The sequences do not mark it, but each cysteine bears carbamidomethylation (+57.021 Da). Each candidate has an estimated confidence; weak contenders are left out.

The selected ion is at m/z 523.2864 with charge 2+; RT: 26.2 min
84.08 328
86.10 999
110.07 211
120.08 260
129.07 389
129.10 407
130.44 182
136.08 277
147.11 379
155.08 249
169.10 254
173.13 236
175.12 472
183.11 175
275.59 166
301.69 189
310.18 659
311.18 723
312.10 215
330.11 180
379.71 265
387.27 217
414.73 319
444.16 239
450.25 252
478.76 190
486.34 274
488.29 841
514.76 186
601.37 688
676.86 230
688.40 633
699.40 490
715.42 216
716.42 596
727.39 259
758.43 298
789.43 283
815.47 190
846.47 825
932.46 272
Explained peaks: 175.12 (y1), 387.27 (y3), 486.34 (y4), 601.37 (y5), 688.40 (y6), 846.47 (y8), 129.07 (b2), 414.73 (y8-H2O²⁺), 450.25 (y9-H2O²⁺), 478.76 (y10-H2O²⁺), 86.10 (imm L/I)
Proposed peptide: AGAGTSDVLVR
Probability: 99%
Mods: none
Error: +1.8 ppm
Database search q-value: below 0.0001
Source protein: Uncharacterized protein (TGME49_236930, S8ET97)
Neutral mass: 1044.558 Da

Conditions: The sample material stems from Toxoplasma gondii ME49. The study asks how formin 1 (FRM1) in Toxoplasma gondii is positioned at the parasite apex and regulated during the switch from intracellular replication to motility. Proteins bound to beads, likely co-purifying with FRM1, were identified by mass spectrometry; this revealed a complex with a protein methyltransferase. Experimental condition: strain: ME49; extract: in-gel tryptic digest. Digestion of the proteins employed trypsin. Analysis was carried out on Orbitrap Eclipse.